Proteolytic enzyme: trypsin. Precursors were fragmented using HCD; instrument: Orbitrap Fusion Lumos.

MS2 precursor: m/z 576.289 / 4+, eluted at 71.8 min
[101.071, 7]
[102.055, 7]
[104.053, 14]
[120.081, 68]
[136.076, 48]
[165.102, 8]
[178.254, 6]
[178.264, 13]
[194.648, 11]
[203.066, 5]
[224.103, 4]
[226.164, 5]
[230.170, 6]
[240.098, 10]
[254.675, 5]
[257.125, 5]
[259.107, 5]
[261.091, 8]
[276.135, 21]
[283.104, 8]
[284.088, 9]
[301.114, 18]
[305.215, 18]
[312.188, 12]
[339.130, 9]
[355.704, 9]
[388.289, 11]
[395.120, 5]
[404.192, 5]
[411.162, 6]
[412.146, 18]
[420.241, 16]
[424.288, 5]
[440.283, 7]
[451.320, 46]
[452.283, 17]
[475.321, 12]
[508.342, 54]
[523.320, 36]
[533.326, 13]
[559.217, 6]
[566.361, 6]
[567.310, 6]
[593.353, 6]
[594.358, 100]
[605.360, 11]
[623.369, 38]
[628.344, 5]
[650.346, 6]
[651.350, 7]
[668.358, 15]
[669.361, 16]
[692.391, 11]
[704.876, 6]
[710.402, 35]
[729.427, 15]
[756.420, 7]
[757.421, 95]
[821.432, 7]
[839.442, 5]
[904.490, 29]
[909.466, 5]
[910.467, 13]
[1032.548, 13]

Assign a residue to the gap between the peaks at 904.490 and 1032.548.
Delta = 128.058; match: glutamine (Q) (residue mass 128.059).

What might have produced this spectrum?
1) (+304.21)-FAAYFQQGDMESN(+0.98)GK(+304.21) (very strong)

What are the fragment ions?
Q immonium (101.071), E immonium (102.055), M immonium (104.053), F immonium (120.081), Y immonium (136.076), int. SN(+0.98) (203.066), y1^2+ (226.164), y2^2+ (254.675), int. QQ (257.125), int. ME (261.091), int. FQ (276.135), int. QGD (301.114), intact tag (305.215), y3^2+ (312.188), y4^2+ (355.704), int. FQQ (404.192), a1 (424.288), y1 (451.320), b1 (452.283), y2 (508.342), b2 (523.320), a3 (566.361), b3 (594.358), y3-H2O (605.360), y3 (623.369), y4-H2O (692.391), y4 (710.402), a4 (729.427), b4 (757.421), y5-H2O (821.432), y5 (839.442), b5 (904.490), b6 (1032.548)

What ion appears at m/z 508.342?
At m/z 508.342: y2, corresponding to the last 2 residues (GK), charge 1+.

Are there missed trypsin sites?
Missed sites: 0.

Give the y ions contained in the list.
y1, y2, y3, y4 and y5.

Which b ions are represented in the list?
b1, b2, b3, b4, b5 and b6.